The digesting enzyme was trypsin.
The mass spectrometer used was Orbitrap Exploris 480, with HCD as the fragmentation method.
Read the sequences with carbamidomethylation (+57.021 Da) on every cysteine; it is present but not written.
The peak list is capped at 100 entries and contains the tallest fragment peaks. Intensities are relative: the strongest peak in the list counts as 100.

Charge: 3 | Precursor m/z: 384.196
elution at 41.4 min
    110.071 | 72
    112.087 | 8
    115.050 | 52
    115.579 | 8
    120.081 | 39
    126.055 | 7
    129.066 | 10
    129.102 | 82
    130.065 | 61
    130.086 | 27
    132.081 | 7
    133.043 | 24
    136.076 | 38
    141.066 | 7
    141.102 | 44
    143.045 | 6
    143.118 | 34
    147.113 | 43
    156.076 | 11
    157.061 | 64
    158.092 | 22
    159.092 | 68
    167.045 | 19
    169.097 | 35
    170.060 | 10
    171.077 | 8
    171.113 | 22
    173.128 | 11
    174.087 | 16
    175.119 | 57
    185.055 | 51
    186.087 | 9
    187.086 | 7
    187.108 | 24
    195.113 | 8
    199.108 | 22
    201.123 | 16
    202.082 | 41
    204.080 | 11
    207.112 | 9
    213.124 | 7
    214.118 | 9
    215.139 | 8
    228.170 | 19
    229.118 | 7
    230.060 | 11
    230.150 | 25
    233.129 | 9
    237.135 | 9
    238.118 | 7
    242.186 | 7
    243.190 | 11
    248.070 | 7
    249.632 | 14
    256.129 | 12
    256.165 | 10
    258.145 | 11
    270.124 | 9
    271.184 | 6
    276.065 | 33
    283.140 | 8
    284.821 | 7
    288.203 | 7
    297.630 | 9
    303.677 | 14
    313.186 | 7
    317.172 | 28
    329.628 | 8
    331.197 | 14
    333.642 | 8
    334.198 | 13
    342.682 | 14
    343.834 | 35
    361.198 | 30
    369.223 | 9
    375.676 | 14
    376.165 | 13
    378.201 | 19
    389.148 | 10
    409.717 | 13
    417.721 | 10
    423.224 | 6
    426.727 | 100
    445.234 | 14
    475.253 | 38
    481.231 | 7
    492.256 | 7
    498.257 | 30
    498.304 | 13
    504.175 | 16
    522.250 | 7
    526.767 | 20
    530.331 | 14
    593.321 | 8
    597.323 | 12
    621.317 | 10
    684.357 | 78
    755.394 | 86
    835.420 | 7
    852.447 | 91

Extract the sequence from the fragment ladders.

Neutral mass 1149.566 Da (precursor m/z 384.196, 3+).

Here is the y series, read from the C-terminus and starting from water plus a proton (19.018):
y1 175.119: +156.101 = R
y2 361.198: +186.079 = W
y3 498.257: +137.059 = H
y4 597.323: +99.066 = V
y5 684.357: +87.034 = S
y6 755.394: +71.037 = A
y7 852.447: +97.053 = P
Last y -> MH+ (whole peptide): 298.13 = an open gap

Reading, N- to C-terminus: (298.13 Da)PASVHWR (unresolved stretches are given as masses).

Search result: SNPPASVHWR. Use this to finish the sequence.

Gap 298.13 -> SNP (298.128)
Peptide mass: 1149.568 Da (calculated).

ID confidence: almost certain, 99%
Peak annotations:
ion	m/z
y7^2	426.727
y7	852.447
y6	755.394
y5	684.357
Imm-H	110.071
Imm-W	159.092
y1	175.119
b2-NH3	185.055
b2	202.082
y8^2	475.253
y3	498.257
y2	361.198
y8^3	317.172
y1-NH3	158.092
y6^2	378.201
a2	174.087
y5^2	342.682
y3^2	249.632
y4	597.323
internal PAS	256.129
internal ASV	258.145
y7-H2O^2	417.721
Imm-R-NH3	112.087
internal PASVH	492.256
y3-NH3	481.231
y7-NH3	835.420
internal PAS-H2O	238.118
y7^3	284.821